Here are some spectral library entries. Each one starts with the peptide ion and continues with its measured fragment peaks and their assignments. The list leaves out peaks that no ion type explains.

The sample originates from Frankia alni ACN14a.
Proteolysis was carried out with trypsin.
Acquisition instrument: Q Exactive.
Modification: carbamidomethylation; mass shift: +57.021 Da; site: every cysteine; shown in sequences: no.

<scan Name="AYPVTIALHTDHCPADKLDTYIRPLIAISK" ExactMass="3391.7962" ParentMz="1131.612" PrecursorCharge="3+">
<mz_values>1053.573 1580.348 1282.664 1374.730 234.145 1274.790 1431.764 1579.850 1389.810 1481.788 1106.103 1339.209 298.176 1630.994 1214.149 1125.936 1502.898 280.165 1914.122 816.001 332.160 482.297 957.560 235.108 1431.270 637.896 627.349 1182.619 418.267 1037.569 741.488 1163.617 1273.672 716.398 966.542 1365.729 1531.325 347.229 1479.713 897.592 1125.604 595.379 514.264 1523.799 1762.837 1010.669 1173.739</mz_values>
<intensity_values>100.00 74.77 52.27 43.43 42.77 37.92 34.42 31.22 29.81 29.71 29.25 29.20 27.72 27.49 26.06 25.23 24.04 23.65 21.36 20.34 20.23 20.18 18.87 17.85 17.62 16.10 15.63 14.77 13.31 12.63 12.51 12.49 12.00 11.75 11.44 11.01 10.93 10.86 10.81 10.70 10.54 10.50 10.33 10.22 10.16 9.57 9.44</intensity_values>
<annotation>"y28³⁺" "b28²⁺" "y22²⁺" "y24²⁺" "y2" "y11" "y25²⁺ 13C" "y28²⁺" "y12" "y26²⁺" "y19²⁺" "y23²⁺" "internal-PVT" "y14" "y21²⁺" "p-NH3³⁺" "y13" "internal-PVT-H2O" "y17" "y14²⁺" "b3" "internal-PVTIA" "y17²⁺" "b2" "y25²⁺" "y11²⁺" "b6-H2O" "b11" "y4" "y18²⁺" "y7" "y20²⁺" "y22-H2O²⁺" "b7" "b9" "y24-H2O²⁺" "y27²⁺" "y3" "b13" "y8" "p-H2O³⁺" "internal-PVTIAL" "b5-H2O" "b27²⁺" "b16" "y9" "y10"</annotation>
</scan>
How sure: 0.99

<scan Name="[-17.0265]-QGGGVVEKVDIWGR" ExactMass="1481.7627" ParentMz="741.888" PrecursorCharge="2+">
<mz_values>354.177 382.172 1002.535 873.495 745.400 531.304 646.331 1101.604 283.104 481.241 418.220 175.119 232.140 551.308 952.478 240.135 255.109 837.445 732.882 453.245 437.250 229.117 984.526 819.435 501.772 159.092 456.284 201.124 258.146 357.213 610.285 657.859 158.093 492.765 600.840 401.193</mz_values>
<intensity_values>100.00 91.40 63.55 43.27 43.08 42.85 42.55 34.22 29.27 24.44 22.82 21.98 17.40 13.42 13.05 10.97 10.56 8.35 8.28 8.13 7.42 6.98 6.97 6.36 5.63 5.43 4.72 4.49 4.33 4.15 3.98 3.64 3.48 3.24 2.67 2.65</intensity_values>
<annotation>"a5" "b5" "y8" "y7" "y6" "y4" "y5" "y9" "b4" "b6" "y3" "y1" "y2" "y9²⁺" "b10" "internal-EK-H2O" "a4" "b9" "p-H2O²⁺" "a6" "y7²⁺" "internal-VE" "y8-H2O" "b9-H2O" "y8²⁺" "W immonium" "internal-VVEK" "internal-VE-CO" "internal-EK" "internal-VEK" "b7" "y12²⁺" "y1-NH3" "y8-H2O²⁺" "y10²⁺" "y3-NH3"</annotation>
</scan>
How sure: 0.99

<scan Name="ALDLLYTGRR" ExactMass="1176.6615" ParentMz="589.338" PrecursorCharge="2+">
<mz_values>175.119 86.097 439.764 300.156 157.134 635.326 185.129 136.076 652.356 413.240 748.412 112.087 497.278 472.263 201.124 976.528 489.290 385.246 199.181 326.681 229.120 158.093 383.225 765.445 159.077 141.066 227.176</mz_values>
<intensity_values>100.00 89.18 88.24 62.85 47.19 31.24 29.73 28.80 23.37 20.76 20.28 19.65 15.10 14.10 13.98 13.81 13.36 12.27 11.88 11.70 11.62 11.12 9.76 8.06 7.54 5.19 4.80</intensity_values>
<annotation>"y1" "L/I immonium" "y7²⁺" "b3" "a2" "y5-NH3" "b2" "Y immonium" "y5" "b4" "y6-NH3" "R-NH3 immonium" "y8²⁺" "y4-NH3" "internal-LD-CO" "y8-NH3" "y4" "a4" "internal-LL-CO" "y5²⁺" "internal-LD" "y1-NH3" "y6²⁺" "y6" "internal-TG" "internal-TG-H2O" "internal-LL"</annotation>
</scan>
How sure: 0.99

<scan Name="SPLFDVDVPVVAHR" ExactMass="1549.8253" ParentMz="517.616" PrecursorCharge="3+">
<mz_values>678.405 482.284 339.706 581.353 169.134 774.367 383.215 175.119 197.128 157.097 185.092 298.176 473.239 560.272 873.437 120.081 477.198 330.130 233.165 687.335 659.339 211.144 215.103 892.497 263.103 312.178 445.245 187.108 417.250 777.477 183.149 110.072 295.152 280.166 376.186 661.380 358.213 465.256 756.364 542.262 261.159 296.196 641.330 855.426 366.187 362.170 1106.592 631.349 429.197</mz_values>
<intensity_values>100.00 83.45 43.58 35.79 34.91 33.08 31.86 25.95 21.64 20.18 19.32 15.94 14.39 13.92 13.88 12.71 12.03 11.25 9.78 9.52 8.98 8.83 8.67 8.66 8.46 8.06 7.42 6.82 6.72 6.06 5.87 4.99 4.74 4.51 4.50 4.49 4.42 4.34 4.17 4.15 3.93 3.77 3.76 3.60 3.57 2.88 2.82 2.53 2.33</intensity_values>
<annotation>"y6" "y4" "y6²⁺" "y5" "internal-VP-CO" "b7" "y3" "y1" "internal-VP" "a2" "b2" "b3" "internal-PLFD" "b5" "b8" "F immonium" "internal-FDVD" "internal-DVD" "internal-LF-CO" "internal-PLFDVD" "b6" "internal-PL" "internal-DV" "y8" "internal-FD" "y2" "b4" "internal-DV-CO" "a4" "y7" "internal-PL-CO" "H immonium" "y2-NH3" "b3-H2O" "internal-LFD" "y6-NH3" "internal-PLF" "y4-NH3" "b7-H2O" "b5-H2O" "internal-LF" "internal-VPV" "b6-H2O" "b8-H2O" "y3-NH3" "internal-FDV" "y10" "a6" "internal-DVDV"</annotation>
</scan>
How sure: 0.95

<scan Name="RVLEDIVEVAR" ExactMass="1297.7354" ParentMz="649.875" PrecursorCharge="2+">
<mz_values>641.363 175.119 613.333 686.420 954.527 213.160 345.224 1142.633 1124.627 102.055 825.492 1043.573 158.093 157.110 246.155 726.420 171.113 143.118 912.474 1053.597 801.448 112.087 229.128 498.303 930.485 1096.636 596.302</mz_values>
<intensity_values>100.00 95.89 48.42 47.97 41.45 25.85 25.65 20.06 19.10 18.32 15.74 15.63 15.46 15.30 15.27 14.67 13.02 12.53 11.56 11.54 11.42 10.53 9.79 9.15 8.98 8.96 8.68</intensity_values>
<annotation>"p-NH3²⁺" "y1" "b5" "y6" "b8" "internal-VL" "y3" "y10" "b10" "E immonium" "b7" "y9" "y1-NH3" "y1-H2O" "y2" "b6" "internal-VA" "internal-VA-CO" "y8-H2O" "b9" "y7" "R-NH3 immonium" "y2-NH3" "b4" "y8" "a10" "b5-NH3"</annotation>
</scan>
How sure: 0.99

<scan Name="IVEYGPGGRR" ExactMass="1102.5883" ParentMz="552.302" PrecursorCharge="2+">
<mz_values>185.165 381.704 86.097 213.160 175.119 446.225 495.760 874.418 342.202 582.311 599.339 891.445 543.299 745.374 762.399 112.087 542.318 300.173 525.291 271.662 437.220 136.076 543.792 229.118 973.482 929.488 373.191 263.147 102.056 201.122 291.659 129.113 901.496 157.109</mz_values>
<intensity_values>100.00 77.03 69.15 65.86 49.63 30.68 30.28 27.76 26.77 24.18 21.23 20.86 18.73 17.75 16.05 15.23 14.70 12.73 11.45 9.01 8.29 7.63 7.52 6.80 6.55 5.96 5.20 4.95 2.30 2.17 2.16 2.02 1.76 1.68</intensity_values>
<annotation>"a2" "y7²⁺" "L/I immonium" "b2" "y1" "y8²⁺" "y9²⁺" "y8-NH3" "b3" "y6-NH3" "y6" "y8" "p-H2O²⁺" "y7-NH3" "y7" "R-NH3 immonium" "y5" "y6²⁺" "y5-NH3" "y5²⁺" "y8-H2O²⁺" "Y immonium" "p-NH3²⁺" "internal-VE" "y9-NH3" "b9" "y7-NH3²⁺" "y5-NH3²⁺" "E immonium" "internal-VE-CO" "y6-NH3²⁺" "R immonium" "a9" "y1-H2O"</annotation>
</scan>
How sure: 0.99